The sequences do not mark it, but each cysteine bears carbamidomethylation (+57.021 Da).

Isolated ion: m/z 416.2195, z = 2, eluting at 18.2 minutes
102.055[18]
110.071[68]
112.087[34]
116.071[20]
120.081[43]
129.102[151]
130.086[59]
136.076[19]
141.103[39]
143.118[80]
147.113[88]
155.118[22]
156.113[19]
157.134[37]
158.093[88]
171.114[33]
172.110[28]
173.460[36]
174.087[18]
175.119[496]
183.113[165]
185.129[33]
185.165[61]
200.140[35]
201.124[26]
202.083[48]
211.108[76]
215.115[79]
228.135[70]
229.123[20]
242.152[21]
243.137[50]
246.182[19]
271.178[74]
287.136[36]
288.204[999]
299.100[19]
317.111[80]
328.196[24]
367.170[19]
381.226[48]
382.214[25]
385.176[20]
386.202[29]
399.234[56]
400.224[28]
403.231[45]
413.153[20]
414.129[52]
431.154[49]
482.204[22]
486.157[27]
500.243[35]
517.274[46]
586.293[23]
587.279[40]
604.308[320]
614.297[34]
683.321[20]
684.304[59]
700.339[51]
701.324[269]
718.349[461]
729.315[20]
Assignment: INSNDIR
Conf.: 99%
Precursor mass error: -0.2 ppm
Matched intensity: 66%
Bonds covered: 6 of 6
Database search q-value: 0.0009
Source protein: ATPase, AAA family (spoVK, D5RFJ7)
Residues: 212-218
Taxon: Fusobacterium nucleatum
Ion assignments:
102.055[18] "?"
110.071[68] "?"
112.087[34] "R-NH3 immonium"
116.071[20] "?"
120.081[43] "?"
129.102[151] "?"
130.086[59] "?"
136.076[19] "?"
141.103[39] "?"
143.118[80] "?"
147.113[88] "?"
155.118[22] "?"
156.113[19] "?"
157.134[37] "?"
158.093[88] "y1-NH3"
171.114[33] "?"
172.110[28] "?"
173.460[36] "?"
174.087[18] "internal NS-CO"
175.119[496] "y1"
183.113[165] "?"
185.129[33] "?"
185.165[61] "?"
200.140[35] "a2"
201.124[26] "?"
202.083[48] "internal NS"
211.108[76] "b2-NH3"
215.115[79] "?"
228.135[70] "b2"
229.123[20] "?"
242.152[21] "?"
243.137[50] "?"
246.182[19] "?"
271.178[74] "y2-NH3"
287.136[36] "?"
288.204[999] "y2"
299.100[19] "internal SND-H2O"
317.111[80] "internal SND"
328.196[24] "?"
367.170[19] "?"
381.226[48] "?"
382.214[25] "?"
385.176[20] "?"
386.202[29] "y3-NH3"
399.234[56] "?"
400.224[28] "?"
403.231[45] "y3"
413.153[20] "?"
414.129[52] "?"
431.154[49] "internal NSND"
482.204[22] "?"
486.157[27] "?"
500.243[35] "y4-NH3"
517.274[46] "y4"
586.293[23] "y5-H2O"
587.279[40] "y5-NH3"
604.308[320] "y5"
614.297[34] "?"
683.321[20] "?"
684.304[59] "?"
700.339[51] "y6-H2O"
701.324[269] "y6-NH3"
718.349[461] "y6"
729.315[20] "?"

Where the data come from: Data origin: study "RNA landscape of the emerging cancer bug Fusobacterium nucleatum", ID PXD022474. Species of origin: Fusobacterium nucleatum subsp. nucleatum ATCC 23726. Conditions of this sample: strain: ATCC 23726. Proteins were digested with trypsin. Peptides were fragmented with HCD and the spectra were recorded on Orbitrap Fusion.